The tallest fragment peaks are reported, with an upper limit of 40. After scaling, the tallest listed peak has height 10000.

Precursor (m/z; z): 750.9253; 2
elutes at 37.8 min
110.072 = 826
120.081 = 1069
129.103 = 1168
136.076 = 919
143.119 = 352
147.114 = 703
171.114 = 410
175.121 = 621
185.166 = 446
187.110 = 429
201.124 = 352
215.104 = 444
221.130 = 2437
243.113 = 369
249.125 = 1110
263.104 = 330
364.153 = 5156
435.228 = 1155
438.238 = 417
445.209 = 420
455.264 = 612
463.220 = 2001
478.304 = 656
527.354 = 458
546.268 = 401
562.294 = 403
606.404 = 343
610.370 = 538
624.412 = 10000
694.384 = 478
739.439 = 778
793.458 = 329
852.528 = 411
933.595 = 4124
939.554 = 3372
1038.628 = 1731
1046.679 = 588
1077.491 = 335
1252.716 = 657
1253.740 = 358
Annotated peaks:
624.41	y6
364.15	b3
939.55	y9
221.13	a2
463.22	b4
1038.63	y10
129.10	y1-18
435.23	a4
249.13	b2
120.08	imm. F
739.44	y7
147.11	y1
1252.72	y12
478.30	internal PPALV
527.35	y5
215.10	internal DV
187.11	internal VS
445.21	b4-18
852.53	y8
562.29	b5
201.12	internal SL
263.10	internal FD
Assignment: TFDVVSLDPPALVK - 99%
Elemental formula: C70H113N15O21 | Calculated mass: 1499.8235 Da | Share of listed intensity explained: 74% | Cleavages seen: 9 of 13 | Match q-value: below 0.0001 | Protein: RlmI/RlmK family 23S rRNA methyltransferase (C3Y92_00465, A0A4V0YQC2) | Measured neutral mass: 1499.836 Da | Stretches of unproven order: T1-F2, P10-V13

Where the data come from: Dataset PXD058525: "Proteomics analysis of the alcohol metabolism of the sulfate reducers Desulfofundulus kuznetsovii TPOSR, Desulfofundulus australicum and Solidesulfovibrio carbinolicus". Conditions of this sample: material: cells; genotype: wild type; treatment: electron donor: methanol; dose: 20 mM; medium: sulfate basal medium with cobalt and vitamin B12; time: mid-exponential phase. The sample was digested using trypsin. Spectra from Orbitrap Exploris 480, fragmentation method HCD.